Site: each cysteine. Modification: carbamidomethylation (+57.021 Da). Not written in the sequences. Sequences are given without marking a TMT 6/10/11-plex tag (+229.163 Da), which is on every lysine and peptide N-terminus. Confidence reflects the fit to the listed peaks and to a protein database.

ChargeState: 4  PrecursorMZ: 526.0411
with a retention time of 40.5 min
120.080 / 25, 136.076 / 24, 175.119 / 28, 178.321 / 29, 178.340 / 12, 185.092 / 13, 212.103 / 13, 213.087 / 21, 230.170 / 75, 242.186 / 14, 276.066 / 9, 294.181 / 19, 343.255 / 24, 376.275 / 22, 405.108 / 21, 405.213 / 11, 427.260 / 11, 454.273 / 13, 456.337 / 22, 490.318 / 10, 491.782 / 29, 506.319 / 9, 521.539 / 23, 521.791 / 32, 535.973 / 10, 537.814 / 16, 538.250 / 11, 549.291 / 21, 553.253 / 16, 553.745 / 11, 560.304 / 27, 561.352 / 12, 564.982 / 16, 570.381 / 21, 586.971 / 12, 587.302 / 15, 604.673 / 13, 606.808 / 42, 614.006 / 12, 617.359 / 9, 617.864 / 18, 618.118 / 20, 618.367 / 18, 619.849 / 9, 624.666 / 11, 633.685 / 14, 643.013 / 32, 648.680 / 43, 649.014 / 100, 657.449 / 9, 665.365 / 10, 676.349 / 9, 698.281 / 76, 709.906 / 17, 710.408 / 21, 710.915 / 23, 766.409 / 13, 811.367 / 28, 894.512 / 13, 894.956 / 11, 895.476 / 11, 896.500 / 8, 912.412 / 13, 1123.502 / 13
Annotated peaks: 175.12 -> y1; 427.26 -> y5 2+; 491.78 -> y6 2+; 549.29 -> y7 2+; 606.81 -> y8 2+; 586.97 -> y12 3+; 343.26 -> b1; 456.34 -> b2; 570.38 -> b3; 560.30 -> b7 2+; 535.97 -> b9 3+; 564.98 -> b10 3+; 614.01 -> b11 3+; 643.01 -> b12 3+; 676.35 -> y9-NH3 2+; 521.54 -> precursor-H2O 4+; 521.79 -> precursor-NH3 4+; 120.08 -> F immonium; 136.08 -> Y immonium; 230.17 -> intact tag; 587.30 -> y12 3+ iso1
Possible peptides: {"IINYRDDEKSFSR": 0.99}
Modified residues: only the fixed ones | Calculated monoisotopic mass: 2100.1369 Da | Cleavages seen: 11 of 12 | From protein: Ubiquitin carboxyl-terminal hydrolase 7 (USP7, Q93009) | Position in protein: 140-152 | Organism: Homo sapiens | Residues the ladder does not order: Y4-R5

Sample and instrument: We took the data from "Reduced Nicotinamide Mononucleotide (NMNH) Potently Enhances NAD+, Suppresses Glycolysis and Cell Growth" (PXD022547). The sample was prepared from Homo sapiens. The sample: material: cultured cells. Protein cleavage by trypsin. Mass spectrometer: Orbitrap Fusion Lumos. Fragmentation method: HCD.